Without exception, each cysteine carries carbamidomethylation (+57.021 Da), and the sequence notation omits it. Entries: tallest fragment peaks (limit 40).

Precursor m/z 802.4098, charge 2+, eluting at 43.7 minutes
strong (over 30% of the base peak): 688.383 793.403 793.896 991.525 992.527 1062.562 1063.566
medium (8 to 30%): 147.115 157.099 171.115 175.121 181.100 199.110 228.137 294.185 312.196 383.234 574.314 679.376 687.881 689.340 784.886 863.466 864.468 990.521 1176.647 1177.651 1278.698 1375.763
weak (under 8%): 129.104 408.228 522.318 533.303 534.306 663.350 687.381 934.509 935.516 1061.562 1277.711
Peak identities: y1 at 175.121, y4 at 574.314, y5 at 689.340, prec-18^2+ at 793.403, prec-17^2+ at 793.896
Hits:
#1 QAGLSVLMDDRNER (about even)
Observed mass: 1602.805 Da

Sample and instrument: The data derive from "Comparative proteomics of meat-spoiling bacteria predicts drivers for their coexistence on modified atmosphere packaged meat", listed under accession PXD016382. Sample details: material: bacterial cells; medium: meat simulation medium; time: exponential growth phase. Protease for the digest: trypsin. Acquired on Q Exactive HF-X with HCD.